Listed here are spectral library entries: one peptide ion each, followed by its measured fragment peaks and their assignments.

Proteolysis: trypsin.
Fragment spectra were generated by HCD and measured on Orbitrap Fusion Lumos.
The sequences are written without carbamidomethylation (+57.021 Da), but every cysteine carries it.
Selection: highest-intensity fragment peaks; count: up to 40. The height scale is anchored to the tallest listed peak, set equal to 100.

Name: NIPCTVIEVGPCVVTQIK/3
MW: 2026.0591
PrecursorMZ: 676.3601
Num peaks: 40
120.081 19
136.076 16
147.113 14 y(1)
177.103 11
183.113 11
199.181 18
200.140 100 a(2)
227.176 11
228.135 21 b(2)
233.165 14
258.091 20 int PC
261.160 17
279.135 21
301.188 12
315.113 11 int GPC
359.139 13 int PCT
440.197 10
458.208 24 int PCTV
472.766 65 y(8) 2+
489.304 20 y(4)
501.277 27 y(9) 2+
571.291 20 int PCTVI
588.373 28 y(5)
685.334 11 b(6)
687.441 20 y(6)
700.335 30 int PCTVIE
716.395 14
798.419 11 b(7)
799.407 18
826.923 16
829.477 11
847.471 12 y(7)
900.474 14 y(16) 2+
927.461 10 b(8)
944.524 42 y(8)
958.520 11
1001.545 52 y(9)
1069.615 11
1100.612 14 y(10)
1229.655 11 y(11)
Reliability: highly likely, 95%

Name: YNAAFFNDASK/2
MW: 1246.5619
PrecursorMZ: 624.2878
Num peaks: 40
120.081 31 imm F
129.103 46 y(1)-H2O
136.076 100 imm Y
143.118 16
147.113 21 y(1)
173.129 18
175.120 29
185.093 22
199.181 16
200.140 16
201.088 15
201.124 16
203.103 82
217.138 61
228.135 41
233.093 16
242.151 17
245.133 40
272.125 33
278.115 49 b(2)
290.136 86
306.161 25
334.156 19
349.152 26 b(3)
375.168 17
421.189 31
508.290 20
664.344 16
681.323 29 y(6)
689.378 16
765.391 26
803.422 21
828.391 36 y(7)
899.428 26 y(8)
907.494 35
931.483 15
950.471 16
970.465 28 y(9)
1006.562 30
1021.509 19
Reliability: almost certain, 99%

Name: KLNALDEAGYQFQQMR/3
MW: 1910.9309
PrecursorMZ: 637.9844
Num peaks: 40
120.081 30 imm F
129.103 20
136.076 100 imm Y
147.113 6
173.129 6
173.451 8
175.119 16 y(1)
193.098 16 int GY-CO
200.140 21 int LN-CO
221.093 5 int GY
228.135 6 int LN
263.140 13
292.130 9 int YQ
306.160 13 y(2)
355.177 6 y(5) 2+
410.201 10
434.219 26 y(3)
539.794 9
540.352 8 b(5)
545.252 6 y(4)-NH3
562.278 37 y(4)
639.852 25
655.378 11 b(6)
670.451 9
692.321 5 y(5)-NH3
709.346 85 y(5)
742.265 9
784.421 22 b(7)
820.379 19 y(6)-NH3
837.405 48 y(6)
843.915 12
855.458 11 b(8)
894.468 6 b(9)-H2O
895.463 7
912.479 58 b(9)
950.482 5
1000.468 7 y(7)
1057.491 11 y(8)
1075.542 16 b(10)
1203.600 10 b(11)
Reliability: almost certain, 99%